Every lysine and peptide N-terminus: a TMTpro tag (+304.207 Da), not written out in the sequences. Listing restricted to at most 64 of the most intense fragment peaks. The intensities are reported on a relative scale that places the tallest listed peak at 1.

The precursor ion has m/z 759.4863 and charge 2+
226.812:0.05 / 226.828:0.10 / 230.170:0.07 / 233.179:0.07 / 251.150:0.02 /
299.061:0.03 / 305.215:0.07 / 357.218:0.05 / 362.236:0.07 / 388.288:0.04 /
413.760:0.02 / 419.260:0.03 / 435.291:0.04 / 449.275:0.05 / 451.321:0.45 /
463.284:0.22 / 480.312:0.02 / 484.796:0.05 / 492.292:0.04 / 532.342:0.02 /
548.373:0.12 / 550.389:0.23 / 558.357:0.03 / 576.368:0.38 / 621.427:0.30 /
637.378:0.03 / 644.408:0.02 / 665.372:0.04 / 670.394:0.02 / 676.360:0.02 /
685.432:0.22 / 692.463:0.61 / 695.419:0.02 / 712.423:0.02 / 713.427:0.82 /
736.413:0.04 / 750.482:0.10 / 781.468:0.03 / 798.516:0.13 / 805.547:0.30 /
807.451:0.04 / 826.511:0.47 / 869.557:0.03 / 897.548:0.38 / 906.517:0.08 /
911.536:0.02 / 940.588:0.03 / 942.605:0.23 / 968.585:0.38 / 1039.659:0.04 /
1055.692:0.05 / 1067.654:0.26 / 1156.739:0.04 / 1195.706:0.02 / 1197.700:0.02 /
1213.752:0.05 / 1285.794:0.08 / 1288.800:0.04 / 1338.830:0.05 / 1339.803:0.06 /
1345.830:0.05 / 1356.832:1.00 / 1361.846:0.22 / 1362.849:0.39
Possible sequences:
#1 GTLHIAAVK (0.99)
Formula: C57[13C]14H122N14[15N]4O17 | Precursor mass error: -0.4 ppm | Share of listed intensity explained: 69% | Backbone bonds with an ion: 8 of 8 | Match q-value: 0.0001 | From protein: Chaperonin GroEL (groEL, Q6MRI1) | Position in protein: 268-276 | Observed mass: 1516.958 Da | Stretches of unproven order: none
Annotated peaks: int(LH) at 251.150, tag ion at 305.215, b4²⁺ at 357.218, b1 at 362.236, b5²⁺ at 413.760, a2 at 435.291, b6²⁺ at 449.275, y1 at 451.321, b2 at 463.284, b7²⁺ at 484.796, a3 at 548.373, y2 at 550.389, b3-H2O at 558.357, b3 at 576.368, y3 at 621.427, a4 at 685.432, y4 at 692.463, b4-H2O at 695.419, b4 at 713.427, precursor-H2O²⁺ at 750.482, a5 at 798.516, y5 at 805.547, b5 at 826.511, a6 at 869.557, b6 at 897.548, a7 at 940.588, y6 at 942.605, b7 at 968.585, a8 at 1039.659, y7 at 1055.692, b8 at 1067.654, y8 at 1156.739

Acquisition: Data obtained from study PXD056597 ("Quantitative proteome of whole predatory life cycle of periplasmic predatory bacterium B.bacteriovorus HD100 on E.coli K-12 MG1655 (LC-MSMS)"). Source organism: Bdellovibrio bacteriovorus HD100. Conditions of this sample: strain: HD100 and K-12 MG1655; material: cell pellet; genotype: wild type; medium: Ca/HEPES buffer. Cleavage enzyme: trypsin. Spectra were acquired on Orbitrap Fusion Lumos.